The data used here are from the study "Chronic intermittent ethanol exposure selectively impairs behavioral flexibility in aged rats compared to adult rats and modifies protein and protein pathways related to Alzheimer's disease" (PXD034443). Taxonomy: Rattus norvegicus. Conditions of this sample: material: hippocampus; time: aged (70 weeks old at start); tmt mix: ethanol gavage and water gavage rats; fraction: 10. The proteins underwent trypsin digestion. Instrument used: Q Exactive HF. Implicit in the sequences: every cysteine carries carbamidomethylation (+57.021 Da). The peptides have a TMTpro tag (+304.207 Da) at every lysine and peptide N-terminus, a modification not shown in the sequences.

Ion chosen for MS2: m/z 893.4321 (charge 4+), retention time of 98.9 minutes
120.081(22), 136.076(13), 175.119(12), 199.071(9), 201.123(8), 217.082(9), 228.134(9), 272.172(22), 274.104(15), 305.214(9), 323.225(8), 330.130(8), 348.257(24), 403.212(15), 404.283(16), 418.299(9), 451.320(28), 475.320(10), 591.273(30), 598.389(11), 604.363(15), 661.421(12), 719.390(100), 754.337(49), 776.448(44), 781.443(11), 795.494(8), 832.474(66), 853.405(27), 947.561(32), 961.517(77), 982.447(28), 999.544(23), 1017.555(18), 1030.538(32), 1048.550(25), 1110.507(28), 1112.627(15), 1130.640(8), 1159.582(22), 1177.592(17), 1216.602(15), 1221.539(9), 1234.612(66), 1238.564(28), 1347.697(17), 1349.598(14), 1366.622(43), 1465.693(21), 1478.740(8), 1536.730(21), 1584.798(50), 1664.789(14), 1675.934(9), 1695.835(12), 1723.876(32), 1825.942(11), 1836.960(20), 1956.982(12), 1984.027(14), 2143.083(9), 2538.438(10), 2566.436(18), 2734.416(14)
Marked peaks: 136.076 (imm(Y)), 175.119 (y1), 199.071 (int. ES-H2O), 217.082 (int. ES), 228.134 (int. VQ), 272.172 (y2), 274.104 (int. SEG), 305.214 (cleaved tag), 330.130 (int. AEE), 403.212 (y3), 404.283 (b1), 475.320 (b2), 591.273 (y5), 604.363 (b3), 719.390 (b4), 754.337 (y6), 832.474 (b5), 853.405 (y7), 961.517 (b6), 982.447 (y8), 1030.538 (b7-H2O), 1048.550 (b7), 1110.507 (y9), 1159.582 (b8-H2O), 1177.592 (b8), 1216.602 (b9-H2O), 1221.539 (y10-NH3), 1234.612 (b9), 1238.564 (y10), 1347.697 (b10), 1349.598 (y11-NH3), 1366.622 (y11), 1465.693 (y12), 1478.740 (b11), 1536.730 (y13), 1664.789 (y14)
Assignment: VAEDLESEGLMAEEVQAVQQQEVYGMMPR [0.99]
Molecular formula: C145[13C]7H245N37[15N]2O53S3 | Mass error: -0.6 ppm | Measured neutral mass: 3569.699 Da | Order taken from the database: A12-V15, G25-M26